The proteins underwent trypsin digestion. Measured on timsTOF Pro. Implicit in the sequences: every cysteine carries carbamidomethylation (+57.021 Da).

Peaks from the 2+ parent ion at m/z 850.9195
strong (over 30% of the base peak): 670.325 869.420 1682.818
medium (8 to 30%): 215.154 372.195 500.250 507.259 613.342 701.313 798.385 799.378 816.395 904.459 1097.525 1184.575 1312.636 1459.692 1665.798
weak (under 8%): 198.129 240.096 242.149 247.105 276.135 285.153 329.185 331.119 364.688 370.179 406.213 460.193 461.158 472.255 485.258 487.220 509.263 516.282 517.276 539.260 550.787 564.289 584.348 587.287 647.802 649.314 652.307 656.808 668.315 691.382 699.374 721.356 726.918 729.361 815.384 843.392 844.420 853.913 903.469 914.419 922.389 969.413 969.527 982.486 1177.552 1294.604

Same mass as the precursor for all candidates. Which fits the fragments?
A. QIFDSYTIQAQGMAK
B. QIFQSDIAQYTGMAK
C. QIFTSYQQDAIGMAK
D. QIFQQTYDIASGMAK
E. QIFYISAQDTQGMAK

B = QIFQSDIAQYTGMAK.

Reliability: almost certain, 99%
Peaks accounted for:
b2	242.149
internal-FQ	276.135
b3-17	372.195
y4	406.213
b4-17	500.250
y5	507.259
b4	517.276
b5-17	587.287
y12-18(2+)	647.802
y6-18	652.307
y12(2+)	656.808
y6	670.325
b6-18	701.313
y13-18(2+)	721.356
y7	798.385
b7-17	815.384
y8	869.420
b8	903.469
y9	982.486
y10	1097.525
b10-17	1177.552
y11	1184.575
y12-18	1294.604
y12	1312.636
y13	1459.692